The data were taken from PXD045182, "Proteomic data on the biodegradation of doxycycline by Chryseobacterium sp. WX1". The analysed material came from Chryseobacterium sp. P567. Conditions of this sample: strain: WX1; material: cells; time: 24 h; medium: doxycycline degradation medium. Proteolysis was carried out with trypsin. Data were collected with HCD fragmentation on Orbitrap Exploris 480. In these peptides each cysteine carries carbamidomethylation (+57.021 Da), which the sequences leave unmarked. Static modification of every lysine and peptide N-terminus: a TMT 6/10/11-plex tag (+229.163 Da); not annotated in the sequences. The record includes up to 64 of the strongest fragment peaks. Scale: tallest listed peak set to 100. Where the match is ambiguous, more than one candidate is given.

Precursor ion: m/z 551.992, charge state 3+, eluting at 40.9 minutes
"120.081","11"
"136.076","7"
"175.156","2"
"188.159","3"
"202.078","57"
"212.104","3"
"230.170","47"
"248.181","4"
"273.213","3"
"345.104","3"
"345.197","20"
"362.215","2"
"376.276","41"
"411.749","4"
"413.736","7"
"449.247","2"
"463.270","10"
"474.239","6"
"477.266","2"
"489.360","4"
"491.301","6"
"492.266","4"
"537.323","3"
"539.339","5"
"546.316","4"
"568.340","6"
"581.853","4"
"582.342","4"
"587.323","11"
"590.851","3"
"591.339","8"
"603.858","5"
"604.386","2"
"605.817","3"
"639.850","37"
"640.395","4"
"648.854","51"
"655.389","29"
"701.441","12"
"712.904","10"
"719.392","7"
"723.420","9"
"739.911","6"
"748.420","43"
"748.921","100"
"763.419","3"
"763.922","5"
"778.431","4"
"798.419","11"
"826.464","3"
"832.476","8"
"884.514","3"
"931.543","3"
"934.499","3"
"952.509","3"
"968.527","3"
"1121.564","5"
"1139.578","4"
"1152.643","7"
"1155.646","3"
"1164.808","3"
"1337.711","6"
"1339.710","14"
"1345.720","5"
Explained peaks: -
Leading candidate: no confident match
Measured neutral mass: 1652.954 Da